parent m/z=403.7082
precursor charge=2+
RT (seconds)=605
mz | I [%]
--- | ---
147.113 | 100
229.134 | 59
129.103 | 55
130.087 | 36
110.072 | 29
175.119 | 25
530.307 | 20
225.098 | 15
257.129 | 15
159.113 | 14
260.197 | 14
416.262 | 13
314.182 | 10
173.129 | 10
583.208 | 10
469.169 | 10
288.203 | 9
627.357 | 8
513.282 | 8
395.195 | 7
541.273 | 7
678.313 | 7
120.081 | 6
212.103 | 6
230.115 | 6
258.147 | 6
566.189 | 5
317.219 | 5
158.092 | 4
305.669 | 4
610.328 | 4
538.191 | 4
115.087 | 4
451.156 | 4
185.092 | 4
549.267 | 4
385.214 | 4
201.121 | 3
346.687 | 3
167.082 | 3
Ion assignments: y1 +K 147.113, y5 549.267, y6 +E 678.313, b2 +KE 258.147, y1-H2O 129.103, y1-NH3 130.087, p-NH3++ 395.195
Assignment: KEEAAMK
Reliability: tentative
Next best: -
Neutral mass: 805.402 Da

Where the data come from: The biological source of the sample is Homo sapiens. Recorded for this sample: run type: pooled QC; method: Q Exactive HF-X, label-free data-dependent acquisition, unfractionated. Protein cleavage by trypsin. Method used for fragmentation: HCD.